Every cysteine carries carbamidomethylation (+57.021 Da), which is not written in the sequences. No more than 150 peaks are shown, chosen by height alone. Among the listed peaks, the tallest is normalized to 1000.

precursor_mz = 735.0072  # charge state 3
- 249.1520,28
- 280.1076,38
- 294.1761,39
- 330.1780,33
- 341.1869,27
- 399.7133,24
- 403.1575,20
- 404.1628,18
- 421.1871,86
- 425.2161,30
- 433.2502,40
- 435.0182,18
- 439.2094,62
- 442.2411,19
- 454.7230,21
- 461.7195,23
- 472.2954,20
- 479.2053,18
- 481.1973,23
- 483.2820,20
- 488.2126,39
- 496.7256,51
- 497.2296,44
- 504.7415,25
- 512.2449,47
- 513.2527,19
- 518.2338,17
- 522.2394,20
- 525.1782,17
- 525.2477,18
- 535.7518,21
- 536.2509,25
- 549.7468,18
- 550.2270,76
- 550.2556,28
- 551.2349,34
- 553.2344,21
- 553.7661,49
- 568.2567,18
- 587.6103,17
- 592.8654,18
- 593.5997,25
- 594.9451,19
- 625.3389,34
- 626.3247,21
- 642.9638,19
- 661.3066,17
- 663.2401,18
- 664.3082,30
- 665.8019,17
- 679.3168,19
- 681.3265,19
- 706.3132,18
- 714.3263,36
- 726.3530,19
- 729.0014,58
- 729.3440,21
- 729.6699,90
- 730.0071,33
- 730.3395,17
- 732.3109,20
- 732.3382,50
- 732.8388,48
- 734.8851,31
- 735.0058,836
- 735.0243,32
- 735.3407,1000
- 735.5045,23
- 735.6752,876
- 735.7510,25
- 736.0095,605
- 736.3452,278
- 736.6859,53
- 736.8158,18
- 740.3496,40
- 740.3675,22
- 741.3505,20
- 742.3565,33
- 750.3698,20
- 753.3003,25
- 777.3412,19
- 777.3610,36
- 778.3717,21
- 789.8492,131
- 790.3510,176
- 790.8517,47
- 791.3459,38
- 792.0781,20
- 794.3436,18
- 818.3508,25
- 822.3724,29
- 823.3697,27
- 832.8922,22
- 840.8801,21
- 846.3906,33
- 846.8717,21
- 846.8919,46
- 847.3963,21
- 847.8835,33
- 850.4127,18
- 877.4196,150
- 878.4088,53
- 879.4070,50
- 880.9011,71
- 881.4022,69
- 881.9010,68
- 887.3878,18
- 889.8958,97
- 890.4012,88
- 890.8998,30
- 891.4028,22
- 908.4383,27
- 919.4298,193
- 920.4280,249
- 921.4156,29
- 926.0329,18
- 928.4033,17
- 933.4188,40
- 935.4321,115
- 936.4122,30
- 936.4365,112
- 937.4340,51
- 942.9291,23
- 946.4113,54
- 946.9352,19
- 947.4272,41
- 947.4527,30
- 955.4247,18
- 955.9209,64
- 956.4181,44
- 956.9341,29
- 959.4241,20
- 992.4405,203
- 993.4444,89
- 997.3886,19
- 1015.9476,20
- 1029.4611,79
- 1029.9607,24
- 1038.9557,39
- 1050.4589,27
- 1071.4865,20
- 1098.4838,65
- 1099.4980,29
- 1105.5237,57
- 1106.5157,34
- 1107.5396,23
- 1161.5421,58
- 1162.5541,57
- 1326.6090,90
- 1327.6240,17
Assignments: 294.1761: y2, 425.2161: y3, 512.2449: y4, 625.3389: y5, 740.3675: y6, 877.4196: y7, 439.2094: y7 2+, 992.4405: y8, 496.7256: y8 2+, 1105.5237: y9, 642.9638: y16 3+, 433.2502: b3, 777.3610: b6, 878.4088: b7, 935.4321: b8, 1098.4838: b9, 549.7468: b9 2+, 1326.6090: b11, 732.3382: b12 2+, 789.8492: b13 2+, 846.3906: b14 2+, 889.8958: b15 2+, 955.4247: b16 2+, 488.2126: y8-NH3 2+, 880.9011: b15-H2O 2+, 946.4113: b16-H2O 2+, 850.4127: a7, 729.0014: precursor-H2O 3+, 735.0058: precursor 3+, 341.1869: internal RPS, 481.1973: internal IDHD, 497.2296: y8 2+ M+1, 513.2527: y4 M+1, 732.8388: b12 2+ M+1, 735.3407: precursor 3+ M+1, 735.6752: precursor 3+ M+2, 736.0095: precursor 3+ M+3, 790.3510: b13 2+ M+1, 790.8517: b13 2+ M+2, 846.8919: b14 2+ M+1, 847.3963: b14 2+ M+2, 879.4070: b7 M+1, 881.4022: b15-H2O 2+ M+1, 881.9010: b15-H2O 2+ M+2, 890.4012: b15 2+ M+1, 890.8998: b15 2+ M+2, 891.4028: b15 2+ M+3, 936.4365: b8 M+1, 937.4340: b8 M+2, 993.4444: y8 M+1
Sequence: YLRPSCTGYIDHDISMFK (0.99)
Theoretical neutral mass: 2202.0238 Da
Precursor error: -10.9 ppm
Cleavages seen: 13 of 17
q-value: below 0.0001
Order taken from the database: Y1-L2, P4-C6, F17-K18

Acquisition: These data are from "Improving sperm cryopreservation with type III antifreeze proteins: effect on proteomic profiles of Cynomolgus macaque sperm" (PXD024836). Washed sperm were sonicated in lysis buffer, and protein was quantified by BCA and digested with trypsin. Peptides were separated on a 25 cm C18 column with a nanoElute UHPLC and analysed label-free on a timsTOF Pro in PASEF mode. Experimental condition: organism: Macaca fascicularis; material: sperm. Proteolytic enzyme: trypsin. The data come from timsTOF Pro.